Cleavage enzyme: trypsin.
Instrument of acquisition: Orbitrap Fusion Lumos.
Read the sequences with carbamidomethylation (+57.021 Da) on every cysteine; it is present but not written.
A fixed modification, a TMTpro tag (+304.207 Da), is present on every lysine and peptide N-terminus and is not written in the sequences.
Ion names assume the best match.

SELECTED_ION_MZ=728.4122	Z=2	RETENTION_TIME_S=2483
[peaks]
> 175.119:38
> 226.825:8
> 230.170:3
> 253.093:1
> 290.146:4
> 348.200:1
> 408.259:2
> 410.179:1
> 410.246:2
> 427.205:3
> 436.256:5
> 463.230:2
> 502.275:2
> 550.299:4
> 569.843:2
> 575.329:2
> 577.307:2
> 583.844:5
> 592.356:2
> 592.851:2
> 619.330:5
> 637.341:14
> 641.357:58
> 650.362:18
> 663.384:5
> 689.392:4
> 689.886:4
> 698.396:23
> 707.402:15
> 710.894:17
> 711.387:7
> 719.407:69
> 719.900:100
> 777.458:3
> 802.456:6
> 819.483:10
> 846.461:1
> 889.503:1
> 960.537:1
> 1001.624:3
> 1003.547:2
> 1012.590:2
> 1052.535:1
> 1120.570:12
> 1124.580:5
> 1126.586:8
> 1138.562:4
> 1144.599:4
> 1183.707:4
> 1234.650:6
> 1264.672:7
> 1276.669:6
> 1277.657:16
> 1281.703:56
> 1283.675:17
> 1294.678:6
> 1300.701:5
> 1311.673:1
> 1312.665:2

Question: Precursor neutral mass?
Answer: 1454.810 Da. Working: subtract the proton mass 1.00728 from the m/z, then multiply by 2.

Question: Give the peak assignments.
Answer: 175.119 y1 +R, 290.146 y2 +D, 427.205 y3 +H, 637.341 y5 +PL, 436.256 b1 +M, 550.299 b2 +N, 663.384 b3 +I, 819.483 b4 +R, 410.246 b4(2+), 583.844 b7(2+) +PLH, 1281.703 b8 +D, 641.357 b8(2+), 410.179 y3-17, 619.330 y5-18, 889.503 y7-17, 1003.547 y8-17, 502.275 y8-17(2+), 802.456 b4-17, 1012.590 b6-17, 575.329 b7-17(2+), 1264.672 b8-17, 408.259 a1, 719.407 parent-18(2+), 719.900 parent-17(2+), 253.093 internal HD, 348.200 internal PLH, 463.230 internal PLHD

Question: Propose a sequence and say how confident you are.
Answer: {"MNIRPLHDR": 0.99}

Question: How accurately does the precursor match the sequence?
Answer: A theoretical m/z of 728.4123 puts the error at -0.2 ppm.